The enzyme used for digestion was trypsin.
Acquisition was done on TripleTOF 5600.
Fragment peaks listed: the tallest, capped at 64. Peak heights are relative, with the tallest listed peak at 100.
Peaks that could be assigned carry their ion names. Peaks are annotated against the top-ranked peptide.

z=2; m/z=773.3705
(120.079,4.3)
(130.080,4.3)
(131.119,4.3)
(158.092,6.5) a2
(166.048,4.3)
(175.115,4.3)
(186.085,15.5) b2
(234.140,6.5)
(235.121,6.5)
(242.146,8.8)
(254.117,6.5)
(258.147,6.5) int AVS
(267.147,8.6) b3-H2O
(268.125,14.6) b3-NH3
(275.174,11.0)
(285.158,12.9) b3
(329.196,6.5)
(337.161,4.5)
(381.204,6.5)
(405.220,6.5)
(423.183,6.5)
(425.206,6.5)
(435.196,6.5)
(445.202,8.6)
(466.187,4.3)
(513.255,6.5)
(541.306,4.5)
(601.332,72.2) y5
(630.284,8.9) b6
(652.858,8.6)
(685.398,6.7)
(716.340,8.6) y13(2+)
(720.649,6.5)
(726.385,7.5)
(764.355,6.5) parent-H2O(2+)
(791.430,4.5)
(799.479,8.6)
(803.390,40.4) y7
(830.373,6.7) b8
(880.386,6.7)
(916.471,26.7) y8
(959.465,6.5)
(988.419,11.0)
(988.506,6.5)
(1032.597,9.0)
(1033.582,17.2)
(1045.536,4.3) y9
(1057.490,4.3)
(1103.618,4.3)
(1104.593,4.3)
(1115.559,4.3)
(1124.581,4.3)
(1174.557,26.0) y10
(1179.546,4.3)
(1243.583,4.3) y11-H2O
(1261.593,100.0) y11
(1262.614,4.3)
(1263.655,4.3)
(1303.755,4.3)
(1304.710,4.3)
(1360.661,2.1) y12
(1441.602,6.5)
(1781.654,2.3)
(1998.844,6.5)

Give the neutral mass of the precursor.
Evaluating 2 × (m/z − 1.00728) gives 1544.726 Da.

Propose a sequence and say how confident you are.
NAVSEEISDPVTER 99%

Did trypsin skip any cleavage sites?
No.

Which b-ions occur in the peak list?
b2, b3, b6 and b8.